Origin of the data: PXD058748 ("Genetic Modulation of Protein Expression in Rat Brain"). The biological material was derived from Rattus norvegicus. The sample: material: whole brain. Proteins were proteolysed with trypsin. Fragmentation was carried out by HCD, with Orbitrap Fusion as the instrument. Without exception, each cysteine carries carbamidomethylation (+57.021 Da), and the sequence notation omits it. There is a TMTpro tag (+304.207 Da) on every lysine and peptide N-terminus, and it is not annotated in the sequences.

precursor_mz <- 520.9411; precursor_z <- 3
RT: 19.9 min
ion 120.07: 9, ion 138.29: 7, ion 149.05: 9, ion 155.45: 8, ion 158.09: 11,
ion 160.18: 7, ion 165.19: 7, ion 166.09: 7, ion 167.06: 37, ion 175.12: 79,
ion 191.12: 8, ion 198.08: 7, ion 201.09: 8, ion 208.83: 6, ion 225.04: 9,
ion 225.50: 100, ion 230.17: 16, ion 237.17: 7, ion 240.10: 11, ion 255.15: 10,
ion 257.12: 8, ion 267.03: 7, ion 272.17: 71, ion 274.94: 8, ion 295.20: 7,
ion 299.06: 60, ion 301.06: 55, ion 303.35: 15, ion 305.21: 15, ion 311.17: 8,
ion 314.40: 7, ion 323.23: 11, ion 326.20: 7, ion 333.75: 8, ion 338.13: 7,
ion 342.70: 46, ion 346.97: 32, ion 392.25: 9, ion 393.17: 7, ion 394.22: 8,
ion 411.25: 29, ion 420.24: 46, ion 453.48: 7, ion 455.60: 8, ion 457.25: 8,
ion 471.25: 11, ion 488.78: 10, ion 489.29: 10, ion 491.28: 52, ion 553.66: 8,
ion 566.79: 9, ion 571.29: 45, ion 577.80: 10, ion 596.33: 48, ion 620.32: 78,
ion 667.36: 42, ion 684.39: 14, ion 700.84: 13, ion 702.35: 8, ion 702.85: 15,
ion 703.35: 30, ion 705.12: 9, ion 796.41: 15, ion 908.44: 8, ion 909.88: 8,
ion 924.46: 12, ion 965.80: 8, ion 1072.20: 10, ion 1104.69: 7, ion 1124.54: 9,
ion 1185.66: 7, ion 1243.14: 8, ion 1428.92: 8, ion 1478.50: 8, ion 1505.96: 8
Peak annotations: y1 +R = 175.12; y2 +P = 272.17; y6 = 684.39; y6++ = 342.70; y8++ +QE = 471.25; y10++ +AE = 571.29; b1 +D = 420.24; b2 +A = 491.28; b3 +E = 620.32; y1-NH3 = 158.09; y2-NH3 = 255.15; y3-NH3 = 411.25; y5-NH3 = 596.33; y6-NH3 = 667.36; y7-NH3 = 796.41; y8-NH3 = 924.46; y10-NH3 = 1124.54; a1 = 392.25; internal AE = 201.09; internal AGQ = 257.12; cleaved tag = 305.21
Match: DAEQEAGQRPR
Confidence: 0.99
Modifications: only the fixed ones | Monoisotopic mass: 1559.7977 Da | Precursor mass error: +2.4 ppm | Explained intensity: 47% | Bonds covered: 6 of 10 | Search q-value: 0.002